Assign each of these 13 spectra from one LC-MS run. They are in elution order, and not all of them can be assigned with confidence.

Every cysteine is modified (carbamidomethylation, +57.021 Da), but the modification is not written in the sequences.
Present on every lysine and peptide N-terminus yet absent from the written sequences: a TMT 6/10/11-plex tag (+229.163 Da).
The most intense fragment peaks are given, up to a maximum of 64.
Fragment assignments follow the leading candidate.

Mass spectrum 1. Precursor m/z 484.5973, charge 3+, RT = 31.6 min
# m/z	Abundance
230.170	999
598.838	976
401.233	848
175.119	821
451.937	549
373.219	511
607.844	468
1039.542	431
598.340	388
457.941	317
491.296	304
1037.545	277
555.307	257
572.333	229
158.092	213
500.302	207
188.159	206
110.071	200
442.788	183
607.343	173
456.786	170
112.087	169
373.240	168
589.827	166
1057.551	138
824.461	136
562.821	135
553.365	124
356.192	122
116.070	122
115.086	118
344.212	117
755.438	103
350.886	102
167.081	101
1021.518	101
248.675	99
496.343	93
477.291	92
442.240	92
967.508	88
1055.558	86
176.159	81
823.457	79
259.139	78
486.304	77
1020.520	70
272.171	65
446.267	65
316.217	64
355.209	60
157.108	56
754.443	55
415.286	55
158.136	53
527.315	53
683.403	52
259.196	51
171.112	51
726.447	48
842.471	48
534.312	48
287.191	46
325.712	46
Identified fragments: 175.119 (y1 +R) | 373.219 (y3 +PT) | 287.191 (b1 +G) | 344.212 (b2 +G) | 401.233 (b3 +G) | 555.307 (b5 +PG) | 456.786 (b6²⁺ +K) | 157.108 (y1-H2O) | 158.092 (y1-NH3) | 259.139 (y2-NH3) | 355.209 (y3-H2O) | 356.192 (y3-NH3) | 442.240 (y4-H3PO4) | 477.291 (y7-H3PO4²⁺) | 534.312 (y9-H3PO4²⁺) | 491.296 (b7-H3PO4²⁺) | 259.196 (a1) | 316.217 (a2) | 373.240 (a3) | 527.315 (a5) | 451.937 (parent-H3PO4³⁺) | 112.087 (R-NH3 immonium) | 230.170 (tag ion)
Best hit: GGGPGKS[Phospho]PTR, confident
Precursor error: +0.1 ppm
Cleavages seen: 7 of 9
From protein: Mitotic-spindle organizing protein 2B (MZT2B, Q6NZ67)

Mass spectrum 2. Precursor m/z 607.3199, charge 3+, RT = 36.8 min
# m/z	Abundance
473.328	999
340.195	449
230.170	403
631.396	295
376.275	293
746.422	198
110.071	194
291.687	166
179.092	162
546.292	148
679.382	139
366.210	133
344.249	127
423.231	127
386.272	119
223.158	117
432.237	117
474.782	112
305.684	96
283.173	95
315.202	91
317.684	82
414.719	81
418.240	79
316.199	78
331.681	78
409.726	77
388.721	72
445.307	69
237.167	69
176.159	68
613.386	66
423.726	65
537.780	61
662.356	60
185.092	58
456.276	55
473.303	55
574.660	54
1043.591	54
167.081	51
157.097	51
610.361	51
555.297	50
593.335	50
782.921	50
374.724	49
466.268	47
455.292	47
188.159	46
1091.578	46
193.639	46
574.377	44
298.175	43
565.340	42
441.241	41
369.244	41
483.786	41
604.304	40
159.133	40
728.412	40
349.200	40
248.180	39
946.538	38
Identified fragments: 376.275 (y1 +K) | 473.328 (y2 +P) | 237.167 (y2²⁺) | 574.377 (y3 +T) | 631.396 (y4 +G) | 316.199 (y4²⁺) | 746.422 (y5 +D) | 946.538 (y7 +SI) | 1043.591 (y8 +P) | 386.272 (b1 +R) | 193.639 (b1²⁺) | 473.303 (b2 +S) | 610.361 (b3 +H) | 305.684 (b3²⁺) | 613.386 (y4-H2O) | 728.412 (y5-H2O) | 455.292 (b2-H2O) | 456.276 (b2-NH3) | 593.335 (b3-NH3) | 679.382 (b4-H3PO4) | 340.195 (b4-H3PO4²⁺) | 388.721 (b5-H3PO4²⁺) | 432.237 (b6-H3PO4²⁺) | 1091.578 (b8-H3PO4) | 546.292 (b8-H3PO4²⁺) | 445.307 (a2) | 574.660 (parent-H3PO4³⁺) | 157.097 (int(PS-CO)) | 167.081 (int(PS-H2O)) | 185.092 (int(PS)) | 298.175 (int(PSI)) | 110.071 (H immonium) | 230.170 (tag ion)
Best hit: RSHS[Phospho]PSIDGTPK, confident
Precursor error: -0.9 ppm
Cleavages seen: 10 of 11
From protein: Poly(A) polymerase gamma (PAPOLG, Q9BWT3)

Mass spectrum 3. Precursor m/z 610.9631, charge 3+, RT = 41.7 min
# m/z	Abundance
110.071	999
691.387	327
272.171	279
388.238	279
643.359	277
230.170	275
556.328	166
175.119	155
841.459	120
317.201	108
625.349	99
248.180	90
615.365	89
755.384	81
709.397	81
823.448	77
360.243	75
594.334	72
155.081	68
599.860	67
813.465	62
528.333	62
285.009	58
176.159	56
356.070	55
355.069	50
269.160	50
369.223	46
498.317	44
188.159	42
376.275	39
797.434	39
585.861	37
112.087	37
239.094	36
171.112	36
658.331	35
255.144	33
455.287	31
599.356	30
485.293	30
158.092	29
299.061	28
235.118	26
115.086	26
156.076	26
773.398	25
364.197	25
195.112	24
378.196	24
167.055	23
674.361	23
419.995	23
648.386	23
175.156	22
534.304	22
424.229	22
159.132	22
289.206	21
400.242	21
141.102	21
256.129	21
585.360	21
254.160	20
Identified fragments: 175.119 (y1 +R) | 272.171 (y2 +P) | 317.201 (b1 +S) | 388.238 (b2 +A) | 485.293 (b3 +P) | 556.328 (b4 +A) | 643.359 (b5 +S) | 841.459 (b7 +PT) | 158.092 (y1-NH3) | 254.160 (y2-H2O) | 255.144 (y2-NH3) | 658.331 (y6-H3PO4) | 755.384 (y7-H3PO4) | 378.196 (y7-H3PO4²⁺) | 625.349 (b5-H2O) | 823.448 (b7-H2O) | 289.206 (a1) | 360.243 (a2) | 528.333 (a4) | 615.365 (a5) | 813.465 (a7) | 155.081 (int(PG)) | 171.112 (int(GL)) | 235.118 (int(HP)) | 256.129 (int(PAS)) | 110.071 (H immonium) | 112.087 (R-NH3 immonium) | 230.170 (tag ion)
Best hit: SAPASPTHPGLM[Oxidation]S[Phospho]PR, confident
Precursor error: -1.3 ppm
Cleavages seen: 8 of 14
From protein: Forkhead box protein K1 (FOXK1, P85037)

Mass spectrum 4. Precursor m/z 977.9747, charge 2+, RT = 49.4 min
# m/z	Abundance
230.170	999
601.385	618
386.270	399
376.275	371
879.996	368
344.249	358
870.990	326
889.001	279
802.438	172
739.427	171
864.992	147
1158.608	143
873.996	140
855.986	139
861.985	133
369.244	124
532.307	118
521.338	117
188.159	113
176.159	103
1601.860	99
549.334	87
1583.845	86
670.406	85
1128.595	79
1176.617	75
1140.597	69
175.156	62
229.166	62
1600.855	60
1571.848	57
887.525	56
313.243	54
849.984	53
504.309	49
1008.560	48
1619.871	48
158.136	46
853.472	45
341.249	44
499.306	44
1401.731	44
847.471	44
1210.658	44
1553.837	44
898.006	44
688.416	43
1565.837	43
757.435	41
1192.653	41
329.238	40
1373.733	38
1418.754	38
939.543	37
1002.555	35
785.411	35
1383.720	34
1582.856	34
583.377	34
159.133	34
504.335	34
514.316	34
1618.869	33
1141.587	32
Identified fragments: 376.275 (y1 +K) | 504.335 (y2 +Q) | 601.385 (y3 +P) | 688.416 (y4 +S) | 386.270 (b1 +R) | 549.334 (b2 +Y) | 583.377 (y3-H2O) | 670.406 (y4-H2O) | 757.435 (y5-H3PO4) | 532.307 (b2-NH3) | 802.438 (b5-H3PO4) | 1002.555 (b7-H3PO4) | 521.338 (a2) | 230.170 (tag ion)
Best hit: RYPSS[Phospho]ISS[Phospho]SPQK, unlikely; RYPS[Phospho]SISS[Phospho]SPQK, unlikely; RYPSSIS[Phospho]S[Phospho]SPQK, unlikely; RYPSS[Phospho]ISSS[Phospho]PQK, unlikely
Positional isomers that this scan does not fully resolve.
From protein: Ubiquitin-associated protein 2-like (UBAP2L, Q14157)

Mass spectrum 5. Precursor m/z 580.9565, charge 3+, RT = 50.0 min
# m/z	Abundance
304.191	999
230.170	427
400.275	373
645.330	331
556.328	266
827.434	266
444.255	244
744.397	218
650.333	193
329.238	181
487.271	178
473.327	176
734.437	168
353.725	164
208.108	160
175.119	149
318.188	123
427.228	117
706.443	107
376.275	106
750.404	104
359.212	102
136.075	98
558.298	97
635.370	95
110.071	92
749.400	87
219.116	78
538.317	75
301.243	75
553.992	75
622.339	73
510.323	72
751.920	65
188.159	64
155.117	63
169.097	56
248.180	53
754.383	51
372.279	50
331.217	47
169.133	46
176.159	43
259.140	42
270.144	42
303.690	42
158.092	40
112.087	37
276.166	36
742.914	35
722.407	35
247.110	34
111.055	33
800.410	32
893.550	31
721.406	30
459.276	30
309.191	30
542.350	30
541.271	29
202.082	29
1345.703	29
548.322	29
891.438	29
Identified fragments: 175.119 (y1 +R) | 276.166 (y2 +T) | 444.255 (y4 +PA) | 558.298 (y5 +N) | 645.330 (y6 +S) | 744.397 (y7 +V) | 891.438 (y8 +M[Oxidation]) | 329.238 (b1 +V) | 400.275 (b2 +A) | 158.092 (y1-NH3) | 259.140 (y2-NH3) | 427.228 (y4-NH3) | 541.271 (y5-NH3) | 827.434 (y8-CH4SO) | 556.328 (b4-H3PO4) | 301.243 (a1) | 372.279 (a2) | 270.144 (int(PAT)) | 112.087 (R-NH3 immonium) | 230.170 (tag ion)
Best hit: VASS[Phospho]PVM[Oxidation]VSNPATR, probable; VAS[Phospho]SPVM[Oxidation]VSNPATR, unlikely
Positional isomers that this scan does not fully resolve.
Precursor error: -0.2 ppm
Cleavages seen: 9 of 13
From protein: Host cell factor 1 (HCFC1, P51610)

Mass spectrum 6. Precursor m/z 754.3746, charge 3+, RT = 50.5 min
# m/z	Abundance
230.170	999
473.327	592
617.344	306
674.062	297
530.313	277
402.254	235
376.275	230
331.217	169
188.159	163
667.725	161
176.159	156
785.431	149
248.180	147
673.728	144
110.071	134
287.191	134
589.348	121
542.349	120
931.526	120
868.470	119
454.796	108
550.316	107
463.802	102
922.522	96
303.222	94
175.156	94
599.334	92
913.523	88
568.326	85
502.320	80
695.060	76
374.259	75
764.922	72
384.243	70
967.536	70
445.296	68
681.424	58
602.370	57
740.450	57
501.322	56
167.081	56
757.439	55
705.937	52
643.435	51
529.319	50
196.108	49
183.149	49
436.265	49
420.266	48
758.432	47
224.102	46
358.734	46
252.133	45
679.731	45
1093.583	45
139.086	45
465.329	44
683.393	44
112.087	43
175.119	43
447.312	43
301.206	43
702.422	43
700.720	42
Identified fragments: 376.275 (y1 +K) | 473.327 (y2 +P) | 331.217 (b1 +T) | 402.254 (b2 +A) | 530.313 (b3 +Q) | 617.344 (b4 +S) | 785.431 (b6 +PA) | 542.349 (y3-H3PO4) | 454.796 (y6-H3PO4²⁺) | 384.243 (b2-H2O) | 599.334 (b4-H2O) | 868.470 (b7-CH4SO) | 967.536 (b8-CH4SO) | 303.222 (a1) | 374.259 (a2) | 502.320 (a3) | 589.348 (a4) | 757.439 (a6) | 112.087 (R-NH3 immonium) | 230.170 (tag ion)
Best hit: TAQSPAM[Oxidation]VGS[Phospho]PIRS[Phospho]PK, confident
Precursor error: -3.3 ppm
Cleavages seen: 7 of 15
From protein: Transcription initiation factor TFIID subunit 3 (TAF3, Q5VWG9)

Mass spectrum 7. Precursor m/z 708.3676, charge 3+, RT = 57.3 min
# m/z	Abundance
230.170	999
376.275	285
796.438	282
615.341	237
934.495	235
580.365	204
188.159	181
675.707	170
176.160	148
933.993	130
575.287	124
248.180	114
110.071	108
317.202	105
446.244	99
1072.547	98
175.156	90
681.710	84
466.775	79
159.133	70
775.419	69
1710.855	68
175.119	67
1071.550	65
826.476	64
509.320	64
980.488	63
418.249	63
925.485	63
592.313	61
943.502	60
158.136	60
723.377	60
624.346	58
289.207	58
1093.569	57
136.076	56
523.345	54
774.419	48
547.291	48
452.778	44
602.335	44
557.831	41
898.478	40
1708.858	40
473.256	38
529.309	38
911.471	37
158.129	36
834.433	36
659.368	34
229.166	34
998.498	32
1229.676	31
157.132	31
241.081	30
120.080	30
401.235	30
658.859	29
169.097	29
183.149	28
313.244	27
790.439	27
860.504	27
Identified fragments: 376.275 (y1 +K) | 523.345 (y2 +F) | 580.365 (y3 +G) | 796.438 (y5 +SE) | 911.471 (y6 +D) | 317.202 (b1 +S) | 446.244 (b2 +E) | 575.287 (b3 +E) | 466.775 (b4²⁺ +K) | 980.488 (y7-H3PO4) | 1093.569 (y8-H3PO4) | 790.439 (y10-H3PO4²⁺) | 557.831 (b6-H3PO4²⁺) | 1229.676 (b7-H3PO4) | 615.341 (b7-H3PO4²⁺) | 658.859 (b8-H3PO4²⁺) | 723.377 (b9-H3PO4²⁺) | 289.207 (a1) | 418.249 (a2) | 547.291 (a3) | 675.707 (parent-H3PO4³⁺) | 120.080 (F immonium) | 230.170 (tag ion)
Best hit: SEEKIS[Phospho]DSEGFK, confident
Precursor error: +0.3 ppm
Cleavages seen: 9 of 11
From protein: Splicing factor, proline- and glutamine-rich (SFPQ, P23246)

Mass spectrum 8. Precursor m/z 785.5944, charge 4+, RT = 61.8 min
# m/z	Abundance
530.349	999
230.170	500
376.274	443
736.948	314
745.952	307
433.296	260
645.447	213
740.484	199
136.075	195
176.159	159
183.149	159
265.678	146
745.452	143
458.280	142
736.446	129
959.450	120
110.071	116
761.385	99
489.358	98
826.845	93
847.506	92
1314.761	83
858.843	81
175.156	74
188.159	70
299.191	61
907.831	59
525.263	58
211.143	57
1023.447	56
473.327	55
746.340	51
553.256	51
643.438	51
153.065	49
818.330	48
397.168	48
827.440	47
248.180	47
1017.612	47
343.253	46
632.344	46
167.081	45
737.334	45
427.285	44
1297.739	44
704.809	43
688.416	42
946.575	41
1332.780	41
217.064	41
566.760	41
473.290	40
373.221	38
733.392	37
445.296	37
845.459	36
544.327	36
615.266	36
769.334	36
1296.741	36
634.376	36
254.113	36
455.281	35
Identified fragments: 376.274 (y1 +K) | 433.296 (y2 +G) | 530.349 (y3 +P) | 265.678 (y3²⁺) | 643.438 (y4 +L) | 740.484 (y5 +P) | 343.253 (b1 +L) | 458.280 (b2 +D) | 632.344 (b4 +SS) | 761.385 (b5 +E) | 1023.447 (b7 +M[Oxidation]D) | 907.831 (b13²⁺) | 959.450 (b7-CH4SO) | 615.266 (b9-H3PO4²⁺) | 858.843 (b13-H3PO4²⁺) | 733.392 (a5) | 183.149 (int(PL-CO)) | 211.143 (int(PL)) | 110.071 (H immonium) | 136.075 (Y immonium) | 230.170 (tag ion)
Best hit: LDSSEM[Oxidation]DHS[Phospho]ENEDYTM[Oxidation]SSPLPGK, probable
Precursor error: +1.0 ppm
Cleavages seen: 11 of 22
From protein: Sister chromatid cohesion protein PDS5 homolog B (PDS5B, Q9NTI5)

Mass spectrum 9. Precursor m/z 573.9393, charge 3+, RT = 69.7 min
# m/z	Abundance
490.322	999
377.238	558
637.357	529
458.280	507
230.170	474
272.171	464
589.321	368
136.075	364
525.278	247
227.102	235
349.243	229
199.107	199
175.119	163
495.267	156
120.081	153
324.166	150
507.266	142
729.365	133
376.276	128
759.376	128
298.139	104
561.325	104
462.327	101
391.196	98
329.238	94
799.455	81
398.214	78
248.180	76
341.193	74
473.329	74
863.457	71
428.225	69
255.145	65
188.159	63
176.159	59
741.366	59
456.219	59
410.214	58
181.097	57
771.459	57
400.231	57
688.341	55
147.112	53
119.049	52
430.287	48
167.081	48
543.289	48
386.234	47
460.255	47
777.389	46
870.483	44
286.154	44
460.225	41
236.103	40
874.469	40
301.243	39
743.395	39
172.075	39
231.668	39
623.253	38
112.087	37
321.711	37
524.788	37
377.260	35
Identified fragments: 175.119 (y1 +R) | 272.171 (y2 +P) | 623.253 (y5 +PSS[Phospho]) | 377.238 (b1 +F) | 490.322 (b2 +L) | 637.357 (b3 +M[Oxidation]) | 863.457 (b5 +PE) | 255.145 (y2-NH3) | 341.193 (y3-H3PO4) | 428.225 (y4-H3PO4) | 525.278 (y5-H3PO4) | 688.341 (y6-H3PO4) | 759.376 (y7-H3PO4) | 799.455 (b5-CH4SO) | 349.243 (a1) | 462.327 (a2) | 199.107 (int(PE-CO)) | 227.102 (int(PE)) | 298.139 (int(PEA)) | 112.087 (R-NH3 immonium) | 120.081 (F immonium) | 136.075 (Y immonium) | 230.170 (tag ion)
Best hit: FLM[Oxidation]PEAYPSS[Phospho]PR, probable
Precursor error: +1.1 ppm
Cleavages seen: 7 of 11
From protein: Signal-induced proliferation-associated 1-like protein 1 (SIPA1L1, O43166)

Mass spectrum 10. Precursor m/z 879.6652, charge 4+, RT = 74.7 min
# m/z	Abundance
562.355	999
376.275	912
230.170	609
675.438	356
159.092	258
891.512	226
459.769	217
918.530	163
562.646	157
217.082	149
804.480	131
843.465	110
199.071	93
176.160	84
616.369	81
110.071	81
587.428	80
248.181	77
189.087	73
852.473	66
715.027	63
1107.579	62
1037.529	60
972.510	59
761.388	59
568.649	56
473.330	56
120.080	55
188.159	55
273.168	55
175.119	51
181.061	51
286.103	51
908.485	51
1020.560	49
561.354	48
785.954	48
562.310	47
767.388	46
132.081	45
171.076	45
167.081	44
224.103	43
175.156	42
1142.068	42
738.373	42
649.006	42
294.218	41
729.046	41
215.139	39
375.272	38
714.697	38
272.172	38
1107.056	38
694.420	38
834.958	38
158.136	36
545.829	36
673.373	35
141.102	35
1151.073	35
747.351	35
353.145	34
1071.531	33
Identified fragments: 376.275 (y1 +K) | 562.355 (y2 +W) | 675.438 (y3 +L) | 804.480 (y4 +E) | 891.512 (y5 +S) | 1020.560 (y6 +E) | 1107.579 (y7 +S) | 587.428 (b1 +K) | 294.218 (b1²⁺) | 918.530 (b4 +SED) | 459.769 (b4²⁺) | 616.369 (b7²⁺ +SLL) | 694.420 (b8²⁺ +R) | 273.168 (y2-NH3²⁺) | 785.954 (b10-H3PO4²⁺) | 843.465 (b11-H3PO4²⁺) | 972.510 (b13-H3PO4²⁺) | 189.087 (int(SE-CO)) | 199.071 (int(SE-H2O)) | 217.082 (int(SE)) | 159.092 (W immonium) | 230.170 (tag ion)
Best hit: KSEDSLLRNS[Phospho]DEEES[Phospho]ASESELWK, likely; KSEDSLLRNS[Phospho]DEEESAS[Phospho]ESELWK, unlikely
Positional isomers that this scan does not fully resolve.
From protein: Protein FRA10AC1 (FRA10AC1, Q70Z53)

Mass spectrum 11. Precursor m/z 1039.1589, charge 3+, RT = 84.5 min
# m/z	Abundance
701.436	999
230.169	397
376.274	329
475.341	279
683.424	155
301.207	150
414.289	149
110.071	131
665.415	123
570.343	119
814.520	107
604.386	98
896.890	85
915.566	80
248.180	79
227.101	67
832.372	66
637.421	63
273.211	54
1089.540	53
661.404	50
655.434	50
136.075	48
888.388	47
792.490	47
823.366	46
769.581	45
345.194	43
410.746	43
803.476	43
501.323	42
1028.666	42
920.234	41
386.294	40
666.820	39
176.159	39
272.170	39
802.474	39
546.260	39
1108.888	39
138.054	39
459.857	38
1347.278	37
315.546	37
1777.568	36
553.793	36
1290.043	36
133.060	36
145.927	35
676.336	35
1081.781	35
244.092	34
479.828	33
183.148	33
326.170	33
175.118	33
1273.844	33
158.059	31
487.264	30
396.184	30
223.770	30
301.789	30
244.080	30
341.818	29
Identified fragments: 376.274 (y1 +K) | 475.341 (y2 +V) | 604.386 (y3 +E) | 701.436 (y4 +P) | 814.520 (y5 +I) | 915.566 (y6 +T) | 301.207 (b1 +A) | 414.289 (b2 +L) | 501.323 (b3 +S) | 570.343 (b4-H3PO4) | 683.424 (b5-H3PO4) | 410.746 (b6-H3PO4²⁺) | 273.211 (a1) | 386.294 (a2) | 227.101 (int(PE)) | 244.092 (int(DQ)) | 326.170 (int(PEV)) | 110.071 (H immonium) | 230.169 (tag ion)
Best hit: ALSS[Phospho]LHGDDQDS[Phospho]EDEVLTIPEVK, confident
Precursor error: +3.1 ppm
Cleavages seen: 9 of 22
From protein: Cation-independent mannose-6-phosphate receptor (IGF2R, P11717)

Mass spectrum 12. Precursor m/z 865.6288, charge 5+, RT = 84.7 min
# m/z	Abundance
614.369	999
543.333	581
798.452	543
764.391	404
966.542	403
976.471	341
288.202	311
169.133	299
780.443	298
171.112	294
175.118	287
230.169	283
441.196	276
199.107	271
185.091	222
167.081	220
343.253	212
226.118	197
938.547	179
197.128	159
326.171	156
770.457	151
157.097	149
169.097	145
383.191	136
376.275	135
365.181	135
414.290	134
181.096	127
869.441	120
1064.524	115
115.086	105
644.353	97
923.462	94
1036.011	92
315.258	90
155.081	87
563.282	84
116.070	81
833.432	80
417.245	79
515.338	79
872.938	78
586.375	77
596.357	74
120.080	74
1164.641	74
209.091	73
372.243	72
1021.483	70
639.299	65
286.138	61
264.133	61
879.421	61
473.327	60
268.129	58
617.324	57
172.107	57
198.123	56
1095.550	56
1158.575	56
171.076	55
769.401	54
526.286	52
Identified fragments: 175.118 (y1 +R) | 288.202 (y2 +L) | 417.245 (y3 +E) | 617.324 (y5 +AE) | 764.391 (y6 +F) | 879.421 (y7 +D) | 976.471 (y8 +P) | 343.253 (b1 +L) | 414.290 (b2 +A) | 543.333 (b3 +E) | 614.369 (b4 +A) | 798.452 (b6 +PS) | 966.542 (b8 +PA) | 1164.641 (b10 +PT) | 1158.575 (y10-H3PO4) | 596.357 (b4-H2O) | 780.443 (b6-H2O) | 315.258 (a1) | 515.338 (a3) | 586.375 (a4) | 770.457 (a6) | 938.547 (a8) | 155.081 (int(GP)) | 157.097 (int(PS-CO)) | 167.081 (int(PS-H2O)) | 169.097 (int(AP)) | 169.133 (int(PV-CO)) | 171.112 (int(LG)) | 181.096 (int(PT-H2O)) | 185.091 (int(PS)) | 197.128 (int(PV)) | 198.123 (int(PQ-CO)) | 199.107 (int(PT)) | 226.118 (int(PQ)) | 268.129 (int(TPS-H2O)) | 286.138 (int(TPS)) | 326.171 (int(PVE)) | 383.191 (int(PTPS)) | 441.196 (int(PVED)) | 639.299 (int(PTPVED)) | 120.080 (F immonium) | 230.169 (tag ion)
Best hit: LAEAPSPAPTPSPTPVEDLGPQTSTSPGRLS[Phospho]PDFAEELR, possible; LAEAPSPAPTPS[Phospho]PTPVEDLGPQTSTSPGRLSPDFAEELR, unlikely; LAEAPSPAPTPSPT[Phospho]PVEDLGPQTSTSPGRLSPDFAEELR, unlikely; LAEAPSPAPTPSPTPVEDLGPQTSTS[Phospho]PGRLSPDFAEELR, unlikely
Positional isomers that this scan does not fully resolve.

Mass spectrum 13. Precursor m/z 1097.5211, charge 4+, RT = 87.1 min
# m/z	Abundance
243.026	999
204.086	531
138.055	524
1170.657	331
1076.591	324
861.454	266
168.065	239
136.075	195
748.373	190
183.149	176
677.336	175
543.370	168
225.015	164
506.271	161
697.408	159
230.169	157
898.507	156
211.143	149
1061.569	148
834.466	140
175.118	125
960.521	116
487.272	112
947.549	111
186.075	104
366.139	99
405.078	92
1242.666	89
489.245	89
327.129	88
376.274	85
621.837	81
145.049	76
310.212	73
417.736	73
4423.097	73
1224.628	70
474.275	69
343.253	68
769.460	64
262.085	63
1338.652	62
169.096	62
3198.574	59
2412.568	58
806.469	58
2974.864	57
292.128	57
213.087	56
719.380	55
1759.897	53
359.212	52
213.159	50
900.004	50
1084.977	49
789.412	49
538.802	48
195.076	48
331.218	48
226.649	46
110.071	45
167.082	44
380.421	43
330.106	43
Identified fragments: 175.118 (y1 +R) | 506.271 (y4 +PAY) | 677.336 (y6 +GN) | 748.373 (y7 +A) | 861.454 (y8 +I) | 960.521 (y9 +V) | 1170.657 (y11 +PL) | 359.212 (b1 +E) | 487.272 (b2 +Q) | 697.408 (b4 +PL) | 834.466 (b5 +H) | 417.736 (b5²⁺) | 947.549 (b6 +L) | 474.275 (b6²⁺) | 1076.591 (b7 +E) | 538.802 (b7²⁺) | 489.245 (y4-NH3) | 1242.666 (b9-H3PO4) | 621.837 (b9-H3PO4²⁺) | 1084.977 (b17-NH3²⁺) | 331.218 (a1) | 806.469 (a5) | 310.212 (int(PLV)) | 327.129 (int(PDN)) | 110.071 (H immonium) | 136.075 (Y immonium) | 230.169 (tag ion)
Best hit: EQPLHLEPS[Phospho]PPAS[Phospho]PTQSPDNLTCTETPLVIAGNPAYR, unlikely; EQPLHLEPS[Phospho]PPASPTQSPDNLTCTET[Phospho]PLVIAGNPAYR, unlikely; EQPLHLEPS[Phospho]PPASPTQS[Phospho]PDNLTCTETPLVIAGNPAYR, unlikely
Positional isomers that this scan does not fully resolve.

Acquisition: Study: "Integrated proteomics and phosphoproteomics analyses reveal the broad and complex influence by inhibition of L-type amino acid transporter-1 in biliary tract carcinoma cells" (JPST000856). The material is from Homo sapiens. Sample conditions: strain: KKU-100; material: biliary tract cancer cells; extract: IMAC phosphopeptide enrichment. The peptides come from proteins digested with trypsin. Acquired on Q Exactive.